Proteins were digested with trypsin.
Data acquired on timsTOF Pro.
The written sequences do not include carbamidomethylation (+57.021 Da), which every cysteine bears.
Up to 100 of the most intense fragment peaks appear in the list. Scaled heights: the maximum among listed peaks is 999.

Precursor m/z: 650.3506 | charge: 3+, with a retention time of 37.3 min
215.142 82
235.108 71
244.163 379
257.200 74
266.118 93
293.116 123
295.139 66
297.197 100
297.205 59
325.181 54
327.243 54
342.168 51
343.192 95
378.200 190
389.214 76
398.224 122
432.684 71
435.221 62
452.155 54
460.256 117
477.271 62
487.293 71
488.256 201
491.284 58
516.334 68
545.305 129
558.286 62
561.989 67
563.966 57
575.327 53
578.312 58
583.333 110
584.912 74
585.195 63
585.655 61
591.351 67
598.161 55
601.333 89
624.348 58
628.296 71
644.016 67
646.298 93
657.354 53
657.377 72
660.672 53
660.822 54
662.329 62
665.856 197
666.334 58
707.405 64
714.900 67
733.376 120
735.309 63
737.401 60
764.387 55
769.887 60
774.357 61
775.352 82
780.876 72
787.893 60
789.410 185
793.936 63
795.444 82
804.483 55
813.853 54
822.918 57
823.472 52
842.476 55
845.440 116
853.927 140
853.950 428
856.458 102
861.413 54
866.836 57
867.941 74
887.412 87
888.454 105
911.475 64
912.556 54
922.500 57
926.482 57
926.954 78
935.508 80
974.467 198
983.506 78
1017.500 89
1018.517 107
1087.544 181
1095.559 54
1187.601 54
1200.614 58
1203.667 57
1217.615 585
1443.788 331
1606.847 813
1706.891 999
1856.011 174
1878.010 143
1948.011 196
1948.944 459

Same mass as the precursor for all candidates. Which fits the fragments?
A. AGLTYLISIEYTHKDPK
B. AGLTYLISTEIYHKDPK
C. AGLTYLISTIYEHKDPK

The answer is A, AGLTYLISIEYTHKDPK. Number of matched b and y ions: 11 for A, 9 for B and 9 for C.

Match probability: 0.99
Identified fragments:
- 1606.847: y13
- 1217.615: y10
- 244.163: y2
- 1443.788: y12
- 488.256: b5-H2O
- 665.856: y11^2
- 378.200: int(LTY)
- 1878.010: y16
- 845.440: y14-H2O^2
- 888.454: y7
- 343.192: b4
- 601.333: b6-H2O
- 1017.500: y8
- 487.293: y4
- 477.271: int(YLIS)
- 435.221: int(GLTY)
- 491.284: int(LTYL)
- 624.348: y5
- 325.181: b4-H2O
- 342.168: y3-NH3